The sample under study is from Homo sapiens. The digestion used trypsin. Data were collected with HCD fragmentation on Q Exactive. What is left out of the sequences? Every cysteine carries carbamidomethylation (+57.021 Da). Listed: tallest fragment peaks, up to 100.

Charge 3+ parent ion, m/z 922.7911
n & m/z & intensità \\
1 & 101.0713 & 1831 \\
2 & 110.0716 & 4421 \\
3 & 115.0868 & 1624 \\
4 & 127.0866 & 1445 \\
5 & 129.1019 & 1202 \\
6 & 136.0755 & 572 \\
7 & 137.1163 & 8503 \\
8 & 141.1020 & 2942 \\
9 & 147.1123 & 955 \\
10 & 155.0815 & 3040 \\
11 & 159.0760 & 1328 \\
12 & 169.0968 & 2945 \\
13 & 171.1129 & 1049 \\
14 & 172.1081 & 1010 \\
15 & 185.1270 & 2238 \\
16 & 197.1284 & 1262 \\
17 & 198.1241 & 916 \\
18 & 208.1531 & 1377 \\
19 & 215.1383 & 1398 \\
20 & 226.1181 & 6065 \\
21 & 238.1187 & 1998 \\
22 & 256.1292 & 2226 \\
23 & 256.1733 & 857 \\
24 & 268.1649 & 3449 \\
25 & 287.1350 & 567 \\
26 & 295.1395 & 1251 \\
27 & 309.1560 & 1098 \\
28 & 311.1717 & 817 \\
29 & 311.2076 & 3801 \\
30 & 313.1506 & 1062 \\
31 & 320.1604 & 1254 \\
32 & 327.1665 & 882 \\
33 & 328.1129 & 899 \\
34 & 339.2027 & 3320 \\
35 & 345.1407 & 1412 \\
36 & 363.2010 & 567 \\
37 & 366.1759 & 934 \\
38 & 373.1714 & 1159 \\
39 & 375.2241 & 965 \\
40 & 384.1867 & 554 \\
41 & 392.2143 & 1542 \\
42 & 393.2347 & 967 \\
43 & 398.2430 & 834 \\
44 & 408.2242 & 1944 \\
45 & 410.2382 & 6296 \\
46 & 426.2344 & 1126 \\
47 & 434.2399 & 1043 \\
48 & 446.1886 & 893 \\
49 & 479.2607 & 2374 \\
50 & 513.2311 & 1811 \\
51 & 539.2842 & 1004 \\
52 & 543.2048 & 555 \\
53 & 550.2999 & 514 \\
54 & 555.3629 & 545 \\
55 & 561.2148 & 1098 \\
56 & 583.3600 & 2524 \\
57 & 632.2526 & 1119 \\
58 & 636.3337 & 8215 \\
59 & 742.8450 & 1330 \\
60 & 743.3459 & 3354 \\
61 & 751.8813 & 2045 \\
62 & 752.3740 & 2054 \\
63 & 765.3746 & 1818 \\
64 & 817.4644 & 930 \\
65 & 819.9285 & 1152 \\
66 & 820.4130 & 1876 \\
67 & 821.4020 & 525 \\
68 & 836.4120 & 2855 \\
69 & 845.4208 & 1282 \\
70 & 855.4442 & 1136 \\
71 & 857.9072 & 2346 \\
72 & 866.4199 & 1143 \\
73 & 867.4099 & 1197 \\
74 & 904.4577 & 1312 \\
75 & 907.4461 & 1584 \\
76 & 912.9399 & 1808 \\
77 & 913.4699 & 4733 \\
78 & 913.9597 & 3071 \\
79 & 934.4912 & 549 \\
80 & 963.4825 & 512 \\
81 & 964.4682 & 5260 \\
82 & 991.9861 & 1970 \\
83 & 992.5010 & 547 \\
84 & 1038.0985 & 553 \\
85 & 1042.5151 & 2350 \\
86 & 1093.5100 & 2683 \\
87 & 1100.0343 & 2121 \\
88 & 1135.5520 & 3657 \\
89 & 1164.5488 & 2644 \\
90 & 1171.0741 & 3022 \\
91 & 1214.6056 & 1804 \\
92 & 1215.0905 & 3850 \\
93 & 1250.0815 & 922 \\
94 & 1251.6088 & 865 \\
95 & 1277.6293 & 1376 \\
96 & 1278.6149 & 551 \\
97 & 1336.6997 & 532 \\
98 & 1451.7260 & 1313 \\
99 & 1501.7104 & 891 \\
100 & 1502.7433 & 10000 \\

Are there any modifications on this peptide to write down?
Yes, it bears a heavy SILAC label on K14 and a heavy SILAC label on R29.

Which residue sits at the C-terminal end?
That is arginine (R).

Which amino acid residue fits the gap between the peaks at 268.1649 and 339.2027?
A gap of 71.0378 fits alanine (A), residue mass 71.0371.

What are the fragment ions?
101.0713 = immonium Q | 127.0866 = internal GP-CO | 141.1020 = internal PA-CO | 155.0815 = internal GP | 159.0760 = internal AS | 169.0968 = internal PA | 171.1129 = b2+ | 185.1270 = y1+ | 198.1241 = internal PQ-CO | 208.1531 = internal AK[Label:13C(6)15N(2)] | 226.1181 = internal PQ | 238.1187 = internal PAS-H2O | 256.1292 = internal PAS | 268.1649 = b3+ | 311.2076 = a4+ | 313.1506 = internal GPAS | 327.1665 = internal PASA | 339.2027 = b4+ | 345.1407 = internal SAAD | 408.2242 = b5-H2O+ | 410.2382 = y3+ | 426.2344 = b5+ | 479.2607 = b6-H2O+ | 513.2311 = internal PASAAD | 539.2842 = y4+ | 550.2999 = b7-H2O+ | 636.3337 = y5+ | 751.8813 = y15++ | 765.3746 = y6+ | 819.9285 = y16++ | 836.4120 = y7+ | 855.4442 = y17++ | 907.4461 = y8+ | 963.4825 = y19++ | 964.4682 = y9+ | 991.9861 = y20++ | 992.5010 = b23-H2O++ | 1042.5151 = y21++ | 1093.5100 = y10+ | 1100.0343 = y22++ | 1135.5520 = y23++ | 1164.5488 = y11+ | 1171.0741 = y24++ | 1277.6293 = y12+ | 1502.7433 = y15+

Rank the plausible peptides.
{"LGPASAADTGSEAK[Label:13C(6)15N(2)]PGALAEGAAEPEPQR[Label:13C(6)15N(4)]": "very high, 99%"}

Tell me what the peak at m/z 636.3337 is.
m/z 636.3337 is y5+: the last 5 residues (PEPQR), charge 1+.

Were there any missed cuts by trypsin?
No.